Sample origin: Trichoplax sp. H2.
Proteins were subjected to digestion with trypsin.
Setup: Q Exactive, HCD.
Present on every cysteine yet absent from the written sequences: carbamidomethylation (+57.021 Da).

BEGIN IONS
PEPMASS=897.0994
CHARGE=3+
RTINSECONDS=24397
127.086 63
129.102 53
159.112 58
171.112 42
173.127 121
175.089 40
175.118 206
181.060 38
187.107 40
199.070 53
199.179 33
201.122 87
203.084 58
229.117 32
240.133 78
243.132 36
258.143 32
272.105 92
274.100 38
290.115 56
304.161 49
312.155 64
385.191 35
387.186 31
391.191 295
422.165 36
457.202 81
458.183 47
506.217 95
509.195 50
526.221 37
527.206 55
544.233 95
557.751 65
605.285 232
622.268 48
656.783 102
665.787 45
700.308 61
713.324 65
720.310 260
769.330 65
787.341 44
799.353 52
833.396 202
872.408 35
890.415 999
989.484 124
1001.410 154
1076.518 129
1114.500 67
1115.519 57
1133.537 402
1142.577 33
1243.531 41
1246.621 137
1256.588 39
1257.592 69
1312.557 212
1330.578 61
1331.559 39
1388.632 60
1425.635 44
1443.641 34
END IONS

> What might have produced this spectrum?
LGGNDSPSASDIESILGSVGIDVDSER (99%)

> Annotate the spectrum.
[(175.118, "y1"), (304.161, "y2"), (391.191, "y3"), (506.217, "y4"), (605.285, "y5"), (720.310, "y6"), (833.396, "y7"), (890.415, "y8"), (989.484, "y9"), (1076.518, "y10"), (1133.537, "y11"), (1246.621, "y12"), (171.112, "b2"), (457.202, "b5"), (544.233, "b6"), (799.353, "b9"), (1001.410, "b11"), (1114.500, "b12"), (1243.531, "b13"), (1330.578, "b14"), (1443.641, "b15"), (872.408, "y8-H2O"), (1115.519, "y11-H2O"), (526.221, "b6-H2O"), (527.206, "b6-NH3"), (1312.557, "b14-H2O"), (1425.635, "b15-H2O"), (159.112, "SV-CO internal"), (173.127, "SI-CO internal"), (187.107, "SV internal"), (201.122, "SI internal"), (229.117, "DI internal"), (240.133, "LGS-H2O internal"), (243.132, "IE internal"), (258.143, "LGS internal"), (274.100, "ASD internal"), (387.186, "ASDI internal"), (458.183, "PSASD internal")]

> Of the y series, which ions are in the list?
y1, y2, y3, y4, y5, y6, y7, y8, y9, y10, y11 and y12.

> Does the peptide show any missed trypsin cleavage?
No site was missed.

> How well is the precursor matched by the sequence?
The theoretical m/z is 897.0981, which gives an error of +1.4 ppm.